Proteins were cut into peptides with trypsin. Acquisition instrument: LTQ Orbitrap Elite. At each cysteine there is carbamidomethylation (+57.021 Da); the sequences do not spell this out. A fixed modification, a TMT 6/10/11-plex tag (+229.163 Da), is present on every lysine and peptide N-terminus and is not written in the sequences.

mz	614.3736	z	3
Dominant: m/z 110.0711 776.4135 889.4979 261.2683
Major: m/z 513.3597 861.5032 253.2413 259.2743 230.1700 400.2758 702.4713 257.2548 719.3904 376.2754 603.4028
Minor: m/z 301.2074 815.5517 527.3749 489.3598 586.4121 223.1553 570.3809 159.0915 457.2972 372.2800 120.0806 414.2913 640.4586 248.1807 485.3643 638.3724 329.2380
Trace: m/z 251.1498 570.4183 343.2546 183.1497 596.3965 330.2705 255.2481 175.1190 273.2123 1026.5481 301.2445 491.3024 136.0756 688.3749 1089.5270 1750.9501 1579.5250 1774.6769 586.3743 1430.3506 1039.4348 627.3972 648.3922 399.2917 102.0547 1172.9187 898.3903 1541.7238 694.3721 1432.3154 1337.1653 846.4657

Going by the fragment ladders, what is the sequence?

Charge 3+ and m/z 614.3736 put the neutral mass of the precursor at 1840.099 Da.

y ladder, starting at 19.018 for water plus a proton, read from the C-terminus:
y1 376.2754: +357.2576 = K(+229.16)
y2 489.3598: +113.0844 = L/I
y3 603.4028: +114.0430 = N
y4 702.4713: +99.0685 = V
y5 815.5517: +113.0804 = L/I
MH+ - last y ion: 1025.55 = a stretch of undetermined residues

b series | from N-terminus | start H+ (1.007):
b1 329.2380: +328.2307 = V with the terminal +229.16
b2 457.2972: +128.0592 = Q
b4 719.3904: +262.0932 = perhaps D + F, or M + M (order unknown)
b5 776.4135: +57.0231 = G
b6 889.4979: +113.0844 = L/I
b7 1026.5481: +137.0502 = H

So far the sequence reads VQ[262.0932 Da]GLHLVNLK, with masses in place of the unread parts. Any L could be I.

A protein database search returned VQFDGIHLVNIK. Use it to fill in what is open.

FD accounts for the 262.0932 gap (calc. 262.095).
The whole peptide comes to 1840.098 Da, against 1840.099 measured.

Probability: 99%
Ions assigned:
immonium H	110.0711
immonium F	120.0806
internal IH-CO	223.1553
cleaved tag	230.1700
internal IH	251.1498
a1+	301.2445
b1+	329.2380
y1+	376.2754
b2+	457.2972
y2+	489.3598
y3-NH3+	586.3743
y3+	603.4028
y4+	702.4713
b4+	719.3904
b5+	776.4135
y5+	815.5517
a6+	861.5032
b6+	889.4979
b7+	1026.5481